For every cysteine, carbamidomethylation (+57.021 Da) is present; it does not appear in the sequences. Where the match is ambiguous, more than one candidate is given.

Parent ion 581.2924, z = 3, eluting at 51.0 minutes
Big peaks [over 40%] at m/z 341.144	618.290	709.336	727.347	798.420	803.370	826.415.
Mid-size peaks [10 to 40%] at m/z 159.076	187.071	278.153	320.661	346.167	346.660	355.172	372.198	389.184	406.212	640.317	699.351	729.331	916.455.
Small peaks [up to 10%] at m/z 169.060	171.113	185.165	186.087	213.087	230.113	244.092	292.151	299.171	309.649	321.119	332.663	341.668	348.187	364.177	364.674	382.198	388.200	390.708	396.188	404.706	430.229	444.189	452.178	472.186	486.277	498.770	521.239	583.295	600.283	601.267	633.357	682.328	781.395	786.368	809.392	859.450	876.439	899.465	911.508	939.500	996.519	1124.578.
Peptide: RGTGPNGSVIGQPDQMK (0.99)
Modifications: none | Theoretical neutral mass: 1740.8577 Da | Error: -1.3 ppm | Share of listed intensity explained: 81% | Cleavages seen: 11 of 16 | From protein: Peptidyl-prolyl cis-trans isomerase (SPO2233, Q5LR96) | Location: 159-175 | Order taken from the database: R1-G4, P5-N6, M16-K17
Ion assignments:
159.076: internal GT
171.113: internal IG
186.087: internal GQ
213.087: internal PD
244.092: internal DQ
278.153: y2
292.151: b6++
299.171: internal IGQ
309.649: y5++
320.661: b7++
341.144: internal QPD
355.172: b4-NH3
364.177: b8++
364.674: y6-H2O++
372.198: b4
388.200: y3-H2O
389.184: y3-NH3
404.706: b9-H2O++
406.212: y3
472.186: internal PDQM
521.239: y4
583.295: b6
600.283: y5-H2O
601.267: y5-NH3
618.290: y5
640.317: b7
699.351: a8
709.336: b8-H2O
727.347: b8
798.420: a9
803.370: y7
809.392: b9-NH3
826.415: b9
911.508: a10
916.455: y8
939.500: b10
996.519: b11
1124.578: b12

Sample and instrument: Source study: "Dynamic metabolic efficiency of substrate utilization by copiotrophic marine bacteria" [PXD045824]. Species in the dataset: Alteromonas macleodii and Ruegeria pomeroyi DSS-3. Experimental condition: strain: DSS-3; material: cells; medium: acetate. The digest was prepared with trypsin. For these measurements the instrument was Orbitrap Fusion.